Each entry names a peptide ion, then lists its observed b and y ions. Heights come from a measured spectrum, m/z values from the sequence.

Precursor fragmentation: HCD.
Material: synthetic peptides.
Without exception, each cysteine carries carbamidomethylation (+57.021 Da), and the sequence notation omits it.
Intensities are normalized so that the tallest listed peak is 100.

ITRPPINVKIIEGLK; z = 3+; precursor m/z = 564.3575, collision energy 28
147.113 60 y1
317.218 40 y3
371.240 20 b3
396.740 40 b7++
400.766 20 y7++
446.261 20 y4
559.345 60 y5
566.864 40 b10++
660.916 20 y12++
672.429 100 y6
678.430 40 b6
716.438 20 b13++
789.490 40 y14++
792.473 60 b7
800.524 60 y7
891.541 60 b8

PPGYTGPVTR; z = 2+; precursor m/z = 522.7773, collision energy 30
175.119 6 y1
195.113 4 b2
252.134 1 b3
276.167 1 y2
415.198 3 b4
472.288 6 y4
474.251 100 y9++
516.245 1 b5
529.309 16 y5
573.267 1 b6
630.357 24 y6
769.388 4 b8
793.420 12 y7
850.442 37 y8
870.436 2 b9
947.495 51 y9

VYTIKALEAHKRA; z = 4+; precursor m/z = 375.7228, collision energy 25
246.156 1 y2
256.159 4 y4++
263.139 3 b2
291.677 10 y5++
341.873 1 y9+++
356.198 2 y6++
364.187 1 b3
374.251 5 y3
379.568 4 y10+++
412.741 4 y7++
413.251 33 y11+++
448.259 15 y8++
467.605 100 y12+++
511.310 3 y4
512.307 32 y9++
568.849 16 y10++
582.347 3 y5
619.372 8 y11++
711.390 2 y6
824.474 1 y7
895.511 2 y8

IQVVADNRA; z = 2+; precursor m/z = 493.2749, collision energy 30
242.150 74 b2
323.169 3 y6++
341.218 17 b3
360.199 24 y3
436.733 3 y8++
440.287 2 b4
475.226 8 y4
546.263 30 y5
645.331 54 y6
740.394 2 b7
744.400 100 y7
872.458 6 y8

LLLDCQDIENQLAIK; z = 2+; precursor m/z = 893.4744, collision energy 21
147.113 33 y1
227.175 50 b2
260.197 32 y2
331.234 37 y3
340.259 17 b3
444.318 18 y4
455.286 23 b4
572.377 8 y5
615.317 11 b5
666.335 19 y11++
686.420 25 y6
723.848 13 y12++
743.376 15 b6
780.390 100 y13++
815.462 50 y7
836.932 15 y14++
858.403 23 b7
928.546 19 y8
971.487 21 b8
1043.573 44 y9
1100.529 11 b9
1171.632 23 y10
1214.572 4 b10
1331.662 30 y11
1342.631 10 b11
1446.689 54 y12
1455.715 15 b12
1526.752 15 b13
1559.773 14 y13
1639.836 16 b14

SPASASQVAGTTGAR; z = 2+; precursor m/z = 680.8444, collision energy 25
175.119 5 y1
185.092 18 b2
246.156 2 y2
256.129 32 b3
303.178 9 y3
343.161 25 b4
404.225 13 y4
414.198 30 b5
474.249 1 y10++
501.230 13 b6
505.273 9 y5
553.283 3 y12++
562.294 61 y6
588.802 7 y13++
629.289 22 b7
633.331 100 y7
637.328 28 y14++
728.357 43 b8
732.400 55 y8
799.394 24 b9
856.416 4 b10
860.458 34 y9
947.490 82 y10
957.464 5 b11
1018.528 37 y11
1058.511 2 b12
1105.560 37 y12
1176.597 17 y13
1186.570 2 b14

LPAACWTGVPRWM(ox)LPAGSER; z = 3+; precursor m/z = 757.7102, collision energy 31
175.119 25 y1
211.144 44 b2
282.181 35 b3
308.656 4 y6++
353.218 20 b4
513.249 9 b5
616.305 19 y6
658.332 59 y11++
707.867 10 y12++
729.389 8 y7
736.377 84 y13++
771.871 5 b13++
786.901 97 y14++
828.413 4 b14++
876.424 4 y8
879.941 93 y15++
956.466 6 b9
959.956 91 y16++
995.475 91 y17++
1030.993 100 y18++
1062.504 4 y9
1079.520 25 y19++

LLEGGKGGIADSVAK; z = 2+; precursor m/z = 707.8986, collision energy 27
147.113 17 y1
218.150 35 y2
227.175 34 b2
317.218 3 y3
356.218 10 b3
404.250 41 y4
470.261 3 b5
473.272 2 y10++
506.277 3 b11++
519.277 3 y5
530.293 44 y12++
549.793 9 b12++
590.314 18 y6
594.815 100 y13++
598.356 17 b6
599.327 4 b13++
651.357 40 y14++
655.377 4 b7
760.420 8 y8
817.441 66 y9
825.483 7 b9
945.536 4 y10
1002.558 16 y11
1011.547 30 b11
1059.579 30 y12
1098.579 13 b12
1188.622 29 y13
1197.647 16 b13
1268.684 14 b14

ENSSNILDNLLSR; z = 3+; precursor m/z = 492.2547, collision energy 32
175.119 18 y1
244.093 4 b2
244.663 2 y4++
262.151 9 y2
331.125 3 b3
375.235 100 y3
418.157 2 b4
488.319 24 y4
532.200 19 b5
602.362 43 y5
645.284 23 b6
717.389 71 y6
830.473 17 y7
873.395 2 b8
943.557 2 y8

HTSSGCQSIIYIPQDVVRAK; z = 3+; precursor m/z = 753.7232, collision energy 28
239.114 6 b2
423.164 10 b8++
456.767 43 y8++
473.319 1 y4
479.706 12 b9++
513.309 4 y9++
536.248 26 b10++
572.388 4 y5
594.840 2 y10++
617.780 11 b11++
630.230 2 b6
651.382 2 y11++
674.322 2 b12++
687.415 5 y6
758.289 3 b7
815.473 4 y7
845.321 8 b8
895.485 2 y15++
912.526 100 y8
958.405 20 b9
1011.028 8 y18++
1025.610 10 y9
1061.552 4 y19++
1071.489 23 b10
1188.674 15 y10
1234.552 18 b11
1301.758 6 y11
1347.636 7 b12

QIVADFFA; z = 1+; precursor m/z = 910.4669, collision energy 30
237.123 23 y2
242.150 100 b2
341.218 66 b3
412.255 24 b4
527.282 46 b5
674.351 23 b6

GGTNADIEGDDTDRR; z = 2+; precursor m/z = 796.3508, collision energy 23
175.119 12 y1
331.220 100 y2
401.178 4 b5
516.205 22 b6
538.752 93 y9++
547.295 34 y4
596.265 7 y10++
629.289 11 b7
631.784 4 y11++
662.322 42 y5
758.332 15 b8
767.840 4 y14++
834.370 24 y7
930.380 24 b10
963.413 4 y8
1045.407 20 b11
1076.497 18 y9
1261.481 43 b13